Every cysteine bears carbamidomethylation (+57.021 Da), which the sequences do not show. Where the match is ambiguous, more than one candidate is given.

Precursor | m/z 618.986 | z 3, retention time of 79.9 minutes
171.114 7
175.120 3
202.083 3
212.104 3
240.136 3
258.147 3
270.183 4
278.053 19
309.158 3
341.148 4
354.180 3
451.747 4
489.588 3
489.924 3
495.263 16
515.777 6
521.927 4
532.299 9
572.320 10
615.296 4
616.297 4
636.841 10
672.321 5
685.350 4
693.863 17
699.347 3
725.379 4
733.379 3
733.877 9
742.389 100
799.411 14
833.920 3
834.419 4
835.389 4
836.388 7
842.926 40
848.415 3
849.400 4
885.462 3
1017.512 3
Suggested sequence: GLSNPNELQAAIDSNRR
Conf.: almost certain
Other candidates: none
Mods: none; Molecular formula: C75H127N27O28; Backbone bonds with an ion: 10 of 16; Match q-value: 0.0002; Taxon: Homo sapiens; Observed mass: 1853.936 Da
Annotated peaks:
ion	m/z
b2+	171.11
y1+	175.12
int. SN	202.08
int. NP	212.10
b3-H2O+	240.14
b3+	258.15
int. PNE	341.15
b4-H2O+	354.18
y8++	451.75
y9++	515.78
y4+	532.30
y10++	572.32
y11++	636.84
y12-NH3++	685.35
y12++	693.86
y13-H2O++	733.38
y13-NH3++	733.88
y13++	742.39
y14++	799.41
y15-H2O++	833.92
y15-NH3++	834.42
y15++	842.93
y8-NH3+	885.46

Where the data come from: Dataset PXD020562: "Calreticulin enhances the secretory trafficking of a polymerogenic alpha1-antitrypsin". The sample is from Homo sapiens. The sample: strain: Huh7.5; material: hepatoma cells; treatment: transfected with eYFP-ATZ; extract: GFP-Trap pull-down of eYFP-ATZ. Protease used: trypsin. The peptide ions were fragmented by HCD.